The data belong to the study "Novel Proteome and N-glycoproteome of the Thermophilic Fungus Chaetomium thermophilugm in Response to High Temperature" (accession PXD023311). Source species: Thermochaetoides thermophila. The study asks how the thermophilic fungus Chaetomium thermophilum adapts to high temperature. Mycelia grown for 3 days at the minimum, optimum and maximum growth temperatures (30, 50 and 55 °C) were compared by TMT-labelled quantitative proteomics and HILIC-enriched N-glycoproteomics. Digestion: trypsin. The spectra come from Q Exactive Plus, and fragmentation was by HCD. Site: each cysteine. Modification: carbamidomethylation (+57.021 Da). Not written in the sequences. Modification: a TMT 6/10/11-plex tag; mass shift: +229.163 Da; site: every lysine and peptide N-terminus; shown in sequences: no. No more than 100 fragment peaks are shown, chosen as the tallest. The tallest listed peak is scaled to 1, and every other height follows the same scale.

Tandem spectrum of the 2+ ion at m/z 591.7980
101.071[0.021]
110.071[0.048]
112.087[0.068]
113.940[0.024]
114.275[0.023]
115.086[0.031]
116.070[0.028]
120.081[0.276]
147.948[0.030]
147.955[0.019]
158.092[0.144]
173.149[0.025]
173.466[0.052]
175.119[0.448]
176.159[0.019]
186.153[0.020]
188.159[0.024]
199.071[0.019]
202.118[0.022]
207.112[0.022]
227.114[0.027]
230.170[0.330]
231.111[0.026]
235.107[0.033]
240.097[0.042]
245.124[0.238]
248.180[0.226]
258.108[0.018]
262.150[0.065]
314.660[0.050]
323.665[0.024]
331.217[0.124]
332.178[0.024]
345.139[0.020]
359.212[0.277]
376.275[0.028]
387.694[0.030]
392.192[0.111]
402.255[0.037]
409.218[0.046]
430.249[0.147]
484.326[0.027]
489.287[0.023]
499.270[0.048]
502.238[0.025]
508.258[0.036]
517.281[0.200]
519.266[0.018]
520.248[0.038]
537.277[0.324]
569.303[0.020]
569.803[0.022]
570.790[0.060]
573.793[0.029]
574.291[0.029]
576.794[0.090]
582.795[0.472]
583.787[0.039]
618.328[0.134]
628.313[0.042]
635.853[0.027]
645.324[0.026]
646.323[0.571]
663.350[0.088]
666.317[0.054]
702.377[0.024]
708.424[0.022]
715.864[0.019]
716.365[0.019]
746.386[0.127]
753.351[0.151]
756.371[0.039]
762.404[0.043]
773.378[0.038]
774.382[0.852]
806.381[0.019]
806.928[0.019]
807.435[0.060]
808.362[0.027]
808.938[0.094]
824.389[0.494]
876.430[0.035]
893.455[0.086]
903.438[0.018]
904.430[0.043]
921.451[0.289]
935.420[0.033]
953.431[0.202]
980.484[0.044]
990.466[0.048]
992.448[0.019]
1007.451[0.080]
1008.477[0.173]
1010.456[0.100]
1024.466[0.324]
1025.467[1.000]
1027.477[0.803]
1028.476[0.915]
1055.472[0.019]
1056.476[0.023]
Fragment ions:
774.382	b5
646.323	b4
824.389	y7
582.795	parent-18(2+)
175.119	y1
230.170	cleaved tag
537.277	y4
921.451	b6
359.212	b1
120.081	Imm-F
245.124	y2-17
517.281	b3
1008.477	b7
753.351	y6
430.249	b2
158.092	y1-17
618.328	a4
746.386	a5
331.217	a1
392.192	y3-17
893.455	a6
112.087	Imm-R-17
262.150	y2
666.317	y5
499.270	b3-18
990.466	b7-18
409.218	y3
980.484	a7
904.430	b6-17
240.097	internal EQ-18
628.313	b4-18
756.371	b5-18
520.248	y4-17
402.255	a2
235.107	internal FS
489.287	a3
207.112	internal FS-28
101.071	Imm-Q
345.139	internal SEQ
806.381	y7-18
903.438	b6-18
519.266	y4-18
258.108	internal EQ
Interpretation: EASEQFSR
ID confidence: high
Formula: C47[13C]4H80N13[15N]O18
Mass error: -5.5 ppm
Bond coverage: 7 of 7
Taxon: Chaetomium thermophilum
Residues the ladder does not order: none